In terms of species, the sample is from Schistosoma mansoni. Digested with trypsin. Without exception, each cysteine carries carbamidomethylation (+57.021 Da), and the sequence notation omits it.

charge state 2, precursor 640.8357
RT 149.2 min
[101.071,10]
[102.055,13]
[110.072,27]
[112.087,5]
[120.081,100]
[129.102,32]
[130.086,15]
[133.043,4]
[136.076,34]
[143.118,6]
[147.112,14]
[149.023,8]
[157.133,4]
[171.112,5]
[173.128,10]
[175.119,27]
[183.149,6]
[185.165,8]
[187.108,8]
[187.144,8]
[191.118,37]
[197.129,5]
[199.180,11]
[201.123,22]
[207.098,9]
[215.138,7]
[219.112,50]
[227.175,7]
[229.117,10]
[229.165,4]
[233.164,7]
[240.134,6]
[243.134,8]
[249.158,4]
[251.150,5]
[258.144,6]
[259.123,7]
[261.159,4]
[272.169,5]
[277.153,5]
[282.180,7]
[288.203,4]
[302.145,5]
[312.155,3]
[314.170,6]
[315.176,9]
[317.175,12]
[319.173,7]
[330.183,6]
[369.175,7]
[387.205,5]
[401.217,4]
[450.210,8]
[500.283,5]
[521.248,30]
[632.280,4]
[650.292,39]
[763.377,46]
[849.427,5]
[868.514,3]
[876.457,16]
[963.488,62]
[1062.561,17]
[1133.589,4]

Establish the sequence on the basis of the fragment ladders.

From precursor m/z 640.8357 and charge 2+, the neutral mass comes to 1279.657 Da.

Reading the y ions from the C-terminus, with water plus a proton (19.018) as the start:
y1 175.119: +156.101 = R
y3 319.173: +144.054 = a gap consistent with G + S
y4 450.210: +131.037 = M
y5 521.248: +71.038 = A
y6 650.292: +129.044 = E
y7 763.377: +113.085 = L/I
y8 876.457: +113.080 = L/I
y9 963.488: +87.031 = S
y10 1062.561: +99.073 = V
y11 1133.589: +71.028 = A
Step from the last y ion to MH+: 147.08 = F

These singly charged ions give only part of the sequence: FAVSLLEAM{144.054}R. Each L may be isoleucine.

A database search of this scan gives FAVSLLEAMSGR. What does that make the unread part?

Gap 144.054 -> SG (144.053)
Total: 1279.659 Da calculated, 1279.657 Da from the precursor.

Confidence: near certain
Interpreted peaks: Imm-E (102.055); Imm-R-NH3 (112.087); Imm-F (120.081); int. AV-CO (143.118); int. AV (171.112); int. SL-CO (173.128); y1 (175.119); int. VS (187.108); a2 (191.118); int. LL-CO (199.180); int. SL (201.123); int. LE-CO (215.138); b2 (219.112); int. LL (227.175); int. AVS-H2O (240.134); int. LE (243.134); int. AVS (258.144); y3-NH3 (302.145); int. LEA (314.170); y3 (319.173); b4-H2O (387.205); y4 (450.210); b5-H2O (500.283); y5 (521.248); y6-H2O (632.280); y6 (650.292); y7 (763.377); y8 (876.457); y9 (963.488); y10 (1062.561); y11 (1133.589)